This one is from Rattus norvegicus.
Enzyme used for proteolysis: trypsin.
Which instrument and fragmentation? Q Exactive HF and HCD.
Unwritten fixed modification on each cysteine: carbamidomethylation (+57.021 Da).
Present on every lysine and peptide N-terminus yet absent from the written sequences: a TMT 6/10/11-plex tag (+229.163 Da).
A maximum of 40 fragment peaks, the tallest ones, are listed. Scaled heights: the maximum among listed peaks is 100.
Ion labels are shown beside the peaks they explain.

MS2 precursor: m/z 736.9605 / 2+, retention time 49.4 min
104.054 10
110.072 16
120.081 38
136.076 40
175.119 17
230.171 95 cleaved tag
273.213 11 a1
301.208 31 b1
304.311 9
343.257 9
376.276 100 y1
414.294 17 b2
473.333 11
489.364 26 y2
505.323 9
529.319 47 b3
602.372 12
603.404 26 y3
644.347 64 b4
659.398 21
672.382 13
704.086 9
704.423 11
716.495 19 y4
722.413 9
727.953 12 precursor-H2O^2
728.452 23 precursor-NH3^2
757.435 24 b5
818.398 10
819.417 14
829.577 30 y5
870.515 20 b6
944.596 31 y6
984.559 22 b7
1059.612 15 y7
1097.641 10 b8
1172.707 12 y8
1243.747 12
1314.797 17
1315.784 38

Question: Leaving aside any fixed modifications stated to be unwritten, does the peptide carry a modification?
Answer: No modifications to list.

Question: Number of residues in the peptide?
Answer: Peptide length = 9 residues.

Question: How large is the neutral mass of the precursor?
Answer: In daltons, 1471.906, from (m/z − 1.00728) × 2.

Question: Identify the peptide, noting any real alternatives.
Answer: ALDDILNLK
Assignment confidence: confident

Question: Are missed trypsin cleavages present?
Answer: There are none.

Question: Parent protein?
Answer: Inhibitor of nuclear factor kappa-B kinase subunit beta (Ikbkb, Q9QY78), residues 302 to 310.

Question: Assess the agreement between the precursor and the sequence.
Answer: A theoretical m/z of 736.9581 puts the error at +3.3 ppm.